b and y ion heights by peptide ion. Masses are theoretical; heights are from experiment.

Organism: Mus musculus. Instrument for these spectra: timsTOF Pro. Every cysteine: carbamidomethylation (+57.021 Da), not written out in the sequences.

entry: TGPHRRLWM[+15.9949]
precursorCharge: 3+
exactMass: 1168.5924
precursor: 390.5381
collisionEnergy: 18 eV
mz_array: [393.1881,409.7408,457.7425,502.7805,506.2689,534.7796,621.3177]
intensity_array: [5,32,54,62,100,74,33]
label: ["b(4)","b(7)++","y(6)++","b(8)++","y(7)++","y(8)++","y(4)"]

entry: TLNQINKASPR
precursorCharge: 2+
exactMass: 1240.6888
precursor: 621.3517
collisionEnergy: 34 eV
mz_array: [329.1819,430.2408,457.2405,558.3358,570.3246,672.3787,785.4628,883.4996,913.5214,1027.5643]
intensity_array: [79,84,100,59,74,98,62,48,40,96]
label: ["b(3)","y(4)","b(4)","y(5)","b(5)","y(6)","y(7)","b(8)","y(8)","y(9)"]

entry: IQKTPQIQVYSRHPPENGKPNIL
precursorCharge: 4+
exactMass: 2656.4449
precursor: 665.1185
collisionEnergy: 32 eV
mz_array: [359.2289,370.2449,456.2816,471.2926,539.7982,568.3453,641.3981,643.8588,696.4039,721.9094,729.8942,755.4410,790.4388,809.4880,811.4259,860.9601,884.4836,924.9894,981.5314,981.5364,1037.5450,1078.5891,1094.0870]
intensity_array: [63,58,56,87,61,56,57,24,10,88,35,57,74,34,56,34,69,83,49,84,62,72,100]
label: ["y(3)","b(3)","y(4)","b(4)","y(10)++","b(5)","y(6)","b(11)++","b(6)","b(12)++","y(13)++","y(7)","b(13)++","b(7)","y(14)++","y(15)++","y(8)","y(16)++","y(17)++","y(9)","b(18)++","y(10)","y(19)++"]

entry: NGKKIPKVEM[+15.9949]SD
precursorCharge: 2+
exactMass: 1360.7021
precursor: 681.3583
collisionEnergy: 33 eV
mz_array: [300.1666,368.1122,428.2616,497.1548,541.3456,596.2232,638.3984,766.4934,821.3710,865.5618,934.4550,1062.5499]
intensity_array: [72,56,32,46,67,27,30,42,100,81,61,31]
label: ["b(3)","y(3)","b(4)","y(4)","b(5)","y(5)","b(6)","b(7)","y(7)","b(8)","y(8)","y(9)"]

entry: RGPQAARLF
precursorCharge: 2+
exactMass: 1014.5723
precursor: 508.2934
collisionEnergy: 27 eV
mz_array: [435.2714,439.2412,506.3085,510.2783,577.3456,581.3154,705.4042,802.4570,859.4785]
intensity_array: [42,100,54,54,62,42,40,35,71]
label: ["y(3)","b(4)","y(4)","b(5)","y(5)","b(6)","y(6)","y(7)","y(8)"]

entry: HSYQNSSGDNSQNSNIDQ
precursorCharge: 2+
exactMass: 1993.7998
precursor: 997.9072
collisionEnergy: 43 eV
mz_array: [388.1616,516.2202,576.2624,630.2631,690.3053,861.3486,976.3755]
intensity_array: [79,100,50,24,61,47,76]
label: ["b(3)","b(4)","y(5)","b(5)","y(6)","b(8)","b(9)"]

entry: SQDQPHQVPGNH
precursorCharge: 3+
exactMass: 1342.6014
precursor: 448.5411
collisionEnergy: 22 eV
mz_array: [394.6935,411.1805,424.1939,443.2199,459.1834,507.2492,523.2623,564.7627,594.7733,628.7920,651.3209,885.4326,920.4221]
intensity_array: [60,31,53,100,36,72,35,82,43,36,7,28,26]
label: ["y(7)++","b(7)++","y(4)","y(8)++","b(4)","y(9)++","y(5)","y(10)++","b(11)++","y(11)++","y(6)","y(8)","b(8)"]

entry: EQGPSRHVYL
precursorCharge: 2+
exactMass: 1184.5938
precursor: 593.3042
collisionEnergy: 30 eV
mz_array: [295.1652,499.2147,655.3158,687.3937,792.3748,871.4785,891.4431,928.4999,1054.5065]
intensity_array: [86,30,55,77,59,100,83,40,52]
label: ["y(2)","b(5)","b(6)","y(5)","b(7)","y(7)","b(8)","y(8)","b(9)"]

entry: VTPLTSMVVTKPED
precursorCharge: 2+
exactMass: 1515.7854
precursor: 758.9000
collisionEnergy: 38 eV
mz_array: [360.1401,411.2602,488.2351,512.3079,589.2828,688.3512,787.4196,829.4488,918.4601,928.5172,1005.4921,1029.5649]
intensity_array: [59,84,62,99,43,62,96,59,22,100,38,60]
label: ["y(3)","b(4)","y(4)","b(5)","y(5)","y(6)","y(7)","b(8)","y(8)","b(9)","y(9)","b(10)"]

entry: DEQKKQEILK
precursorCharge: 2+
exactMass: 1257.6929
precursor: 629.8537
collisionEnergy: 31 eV
mz_array: [373.1354,373.2809,629.3253,630.3821,757.3839,758.4771,886.4265,886.5720,999.5106,1014.6306]
intensity_array: [21,54,69,30,25,100,32,27,52,8]
label: ["b(3)","y(3)","b(5)","y(5)","b(6)","y(6)","b(7)","y(7)","b(8)","y(8)"]

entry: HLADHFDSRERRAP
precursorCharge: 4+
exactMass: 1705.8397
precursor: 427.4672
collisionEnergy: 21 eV
mz_array: [436.2465,437.2143,493.7599,499.3099,567.2941,574.2732,604.7758,628.3525,635.8236,693.3371,728.8557,836.3686]
intensity_array: [52,38,60,33,100,44,57,39,52,51,45,51]
label: ["y(7)++","b(4)","y(8)++","y(4)","y(9)++","b(5)","b(10)++","y(5)","y(10)++","y(11)++","y(12)++","b(7)"]

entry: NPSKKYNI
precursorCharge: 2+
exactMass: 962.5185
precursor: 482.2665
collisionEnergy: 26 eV
mz_array: [299.1350,409.2082,427.2299,537.3031,555.3250,665.3981,718.3882,752.4301,832.4312,849.4828]
intensity_array: [100,86,74,42,63,99,99,26,84,68]
label: ["b(3)","y(3)","b(4)","y(4)","b(5)","y(5)","b(6)","y(6)","b(7)","y(7)"]

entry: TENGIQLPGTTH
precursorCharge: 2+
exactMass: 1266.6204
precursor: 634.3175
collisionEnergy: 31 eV
mz_array: [345.1405,402.1619,415.1936,512.2463,515.2460,625.3304,643.3046,753.3890,756.3887,866.4730,923.4945,1011.5106,1037.5375]
intensity_array: [27,30,18,100,66,48,32,96,24,20,31,24,13]
label: ["b(3)","b(4)","y(4)","y(5)","b(5)","y(6)","b(6)","y(7)","b(7)","y(8)","y(9)","b(10)","y(10)"]

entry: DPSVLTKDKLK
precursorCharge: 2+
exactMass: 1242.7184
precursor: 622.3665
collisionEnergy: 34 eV
mz_array: [300.1190,388.2918,399.1874,512.2715,613.3192,631.4138,732.4614,845.5455,856.4411,984.5360,1031.6459,1097.6201]
intensity_array: [82,92,50,46,12,45,91,100,29,63,54,54]
label: ["b(3)","y(3)","b(4)","b(5)","b(6)","y(5)","y(6)","y(7)","b(8)","b(9)","y(9)","b(10)"]